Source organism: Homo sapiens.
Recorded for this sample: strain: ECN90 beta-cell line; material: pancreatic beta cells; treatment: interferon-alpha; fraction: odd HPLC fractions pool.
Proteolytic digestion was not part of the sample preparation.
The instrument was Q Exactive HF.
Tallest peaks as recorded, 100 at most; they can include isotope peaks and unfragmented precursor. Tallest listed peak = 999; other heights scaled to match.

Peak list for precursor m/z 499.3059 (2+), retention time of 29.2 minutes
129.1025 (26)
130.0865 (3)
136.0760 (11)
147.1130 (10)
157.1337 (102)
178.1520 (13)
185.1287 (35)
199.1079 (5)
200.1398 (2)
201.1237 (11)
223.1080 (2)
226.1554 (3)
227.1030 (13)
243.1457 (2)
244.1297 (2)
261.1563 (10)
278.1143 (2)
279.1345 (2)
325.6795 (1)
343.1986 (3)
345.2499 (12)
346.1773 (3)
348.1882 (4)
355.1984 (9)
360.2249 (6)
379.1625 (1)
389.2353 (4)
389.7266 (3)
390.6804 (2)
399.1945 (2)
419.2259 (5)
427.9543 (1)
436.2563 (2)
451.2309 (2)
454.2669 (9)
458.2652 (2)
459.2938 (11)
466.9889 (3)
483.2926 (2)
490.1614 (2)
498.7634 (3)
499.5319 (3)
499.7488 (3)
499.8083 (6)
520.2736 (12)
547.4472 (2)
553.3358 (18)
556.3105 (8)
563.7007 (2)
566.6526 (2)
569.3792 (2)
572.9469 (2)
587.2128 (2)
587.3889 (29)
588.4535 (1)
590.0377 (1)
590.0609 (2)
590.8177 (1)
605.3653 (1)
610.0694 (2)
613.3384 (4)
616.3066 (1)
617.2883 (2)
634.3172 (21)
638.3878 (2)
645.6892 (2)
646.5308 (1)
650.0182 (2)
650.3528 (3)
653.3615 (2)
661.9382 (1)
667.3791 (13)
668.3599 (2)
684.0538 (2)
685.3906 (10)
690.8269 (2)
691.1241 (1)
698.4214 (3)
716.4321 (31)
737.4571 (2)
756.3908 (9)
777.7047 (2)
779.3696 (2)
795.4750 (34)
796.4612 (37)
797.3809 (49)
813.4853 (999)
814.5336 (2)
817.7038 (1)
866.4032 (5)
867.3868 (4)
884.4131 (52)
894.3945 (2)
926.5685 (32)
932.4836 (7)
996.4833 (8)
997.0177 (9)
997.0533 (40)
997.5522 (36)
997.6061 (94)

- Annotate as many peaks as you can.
  147.1130 [y1+ +K], 261.1563 [y2+ +N], 360.2249 [y3+ +V], 459.2938 [y4+ +V], 587.3889 [y5+ +K], 716.4321 [y6+ +E], 813.4853 [y7+ +P], 926.5685 [y8+ +L], 185.1287 [b2+ +AL], 638.3878 [b6+], 737.4571 [b7+ +V], 129.1025 [y1-H2O+], 130.0865 [y1-NH3+], 243.1457 [y2-H2O+], 244.1297 [y2-NH3+], 343.1986 [y3-NH3+], 698.4214 [y6-H2O+], 795.4750 [y7-H2O+], 796.4612 [y7-NH3+], 157.1337 [a2+], 997.6061 [parent+], 199.1079 [int. PE-CO], 227.1030 [int. PE], 355.1984 [int. PEK], 454.2669 [int. PEKV], 553.3358 [int. PEKVV], 667.3791 [int. PEKVVN]

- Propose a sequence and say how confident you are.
  ALPEKVVNK - high